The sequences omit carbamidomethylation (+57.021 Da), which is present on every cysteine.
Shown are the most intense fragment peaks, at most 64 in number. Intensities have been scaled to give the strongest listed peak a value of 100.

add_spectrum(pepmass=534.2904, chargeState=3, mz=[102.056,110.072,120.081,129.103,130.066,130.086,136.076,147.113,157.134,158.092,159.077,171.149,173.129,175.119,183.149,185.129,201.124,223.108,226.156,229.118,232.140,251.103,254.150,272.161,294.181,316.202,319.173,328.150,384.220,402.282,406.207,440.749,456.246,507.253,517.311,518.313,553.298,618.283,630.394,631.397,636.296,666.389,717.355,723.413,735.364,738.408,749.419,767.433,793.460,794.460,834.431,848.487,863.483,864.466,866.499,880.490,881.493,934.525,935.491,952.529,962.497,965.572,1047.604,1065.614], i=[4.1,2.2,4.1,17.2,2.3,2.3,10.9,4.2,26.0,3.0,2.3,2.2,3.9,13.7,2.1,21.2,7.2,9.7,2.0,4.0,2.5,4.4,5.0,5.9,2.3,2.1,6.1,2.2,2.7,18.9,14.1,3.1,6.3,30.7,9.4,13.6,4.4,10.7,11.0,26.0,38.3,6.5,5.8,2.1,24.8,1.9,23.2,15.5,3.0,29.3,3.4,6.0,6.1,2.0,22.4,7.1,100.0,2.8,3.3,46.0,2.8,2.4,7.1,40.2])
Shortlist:
* KPTEPITVVETSSGR - firm
Theoretical neutral mass: 1599.8468 Da
Explained intensity: 35%
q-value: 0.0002
Protein: Uncharacterized protein (Tb10.6k15.1450, Q38A76)
Position in protein: 113-127
Protein's organism: Trypanosoma brucei
Observed mass: 1599.849 Da
Residues the ladder does not order: K1-P2, T3-E4
Peak assignments: 175.119 is y1; 232.140 is y2; 319.173 is y3; 406.207 is y4; 507.253 is y5; 636.296 is y6; 735.364 is y7; 834.431 is y8; 935.491 is y9; 226.156 is b2; 456.246 is b4; 553.298 is b5; 666.389 is b6; 767.433 is b7; 384.220 is b7(2+); 866.499 is b8; 965.572 is b9; 158.092 is y1-17; 618.283 is y6-18; 717.355 is y7-18; 749.419 is b7-18; 848.487 is b8-18; 328.150 is int PTE; 102.056 is E immonium

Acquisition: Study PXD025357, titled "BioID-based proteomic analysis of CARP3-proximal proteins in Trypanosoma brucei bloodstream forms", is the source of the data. The material is from Trypanosoma brucei. Recorded for this sample: material: cells; time: bloodstream form. The sample was digested using trypsin. Spectrometer: Q Exactive. Multiply charged fragments may be listed at their singly charged m/z, since the data were charge-deconvoluted.